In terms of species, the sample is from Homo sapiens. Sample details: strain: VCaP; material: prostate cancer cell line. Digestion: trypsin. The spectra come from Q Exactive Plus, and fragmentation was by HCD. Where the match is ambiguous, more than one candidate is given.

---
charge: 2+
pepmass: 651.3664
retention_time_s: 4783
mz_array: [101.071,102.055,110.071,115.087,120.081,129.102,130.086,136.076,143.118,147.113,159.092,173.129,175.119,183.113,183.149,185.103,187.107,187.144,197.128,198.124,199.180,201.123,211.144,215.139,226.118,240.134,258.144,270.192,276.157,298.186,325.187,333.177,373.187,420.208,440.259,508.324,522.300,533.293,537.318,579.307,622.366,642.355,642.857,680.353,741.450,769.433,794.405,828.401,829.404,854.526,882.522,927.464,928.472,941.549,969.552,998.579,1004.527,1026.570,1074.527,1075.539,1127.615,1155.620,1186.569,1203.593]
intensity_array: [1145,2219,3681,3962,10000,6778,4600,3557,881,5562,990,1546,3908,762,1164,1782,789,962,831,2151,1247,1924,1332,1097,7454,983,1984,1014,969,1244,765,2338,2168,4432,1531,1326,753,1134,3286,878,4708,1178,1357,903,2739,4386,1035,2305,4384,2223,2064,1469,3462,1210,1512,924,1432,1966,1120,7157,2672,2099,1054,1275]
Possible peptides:
1. (fo)-RLPLNFLSGEK: 85%
Formula: C59H96N16O17
Calculated mass: 1300.7139 Da
Precursor mass error: +3.3 ppm
Intensity explained: 50%
Organism: Homo sapiens
Measured neutral mass: 1300.718 Da
Ions assigned: imm(F) at 120.081, y_1-H2O+ at 129.102, y_1+ at 147.113, b_5+ at 622.366, y_1-NH3+ at 130.086, y_4+ at 420.208, b_6+ at 769.433, a_10+ at 1127.615, y_3+ at 333.177, a_7+ at 854.526, imm(E) at 102.055, b_10+ at 1155.620, b_7+ at 882.522, y_2-H2O+ at 258.144, b_9+ at 1026.570, b_1+ at 185.103, b_8+ at 969.552, y_9+ at 1004.527, prec-NH3++ at 642.857, b_4+ at 508.324, b_2+ at 298.186, prec-H2O++ at 642.355, y_5+ at 533.293, y_7+ at 794.405, a_2+ at 270.192, y_2+ at 276.157, a_9+ at 998.579, y_6+ at 680.353, int. PLN at 325.187